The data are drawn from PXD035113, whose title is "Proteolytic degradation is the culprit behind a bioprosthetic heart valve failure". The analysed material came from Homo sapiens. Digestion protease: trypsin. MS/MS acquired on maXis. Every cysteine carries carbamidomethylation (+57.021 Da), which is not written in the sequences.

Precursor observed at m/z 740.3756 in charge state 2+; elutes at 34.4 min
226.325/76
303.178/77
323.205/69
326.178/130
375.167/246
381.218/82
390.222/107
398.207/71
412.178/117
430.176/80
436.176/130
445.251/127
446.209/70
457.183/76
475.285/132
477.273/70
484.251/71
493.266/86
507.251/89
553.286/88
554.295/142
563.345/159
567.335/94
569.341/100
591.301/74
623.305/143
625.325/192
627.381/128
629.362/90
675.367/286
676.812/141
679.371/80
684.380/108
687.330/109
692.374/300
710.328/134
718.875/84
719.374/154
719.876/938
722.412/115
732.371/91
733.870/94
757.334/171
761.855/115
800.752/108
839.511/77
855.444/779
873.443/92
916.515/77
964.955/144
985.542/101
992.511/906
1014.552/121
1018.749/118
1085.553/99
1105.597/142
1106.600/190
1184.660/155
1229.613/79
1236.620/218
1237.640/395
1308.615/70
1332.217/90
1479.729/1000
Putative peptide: (carb)-SLMLHYEFLQR
Confidence in the match: 80%
Other candidates: none in contention
Labelled peaks: y2 at 303.18, b3 at 375.17, int(HYE) at 430.18, y8(2+) at 553.29, b5 at 625.33, y10(2+) at 675.37, y5 at 692.37, y6 at 855.44, y7 at 992.51, y8 at 1105.60, y8 M+1 at 1106.60, y9 at 1236.62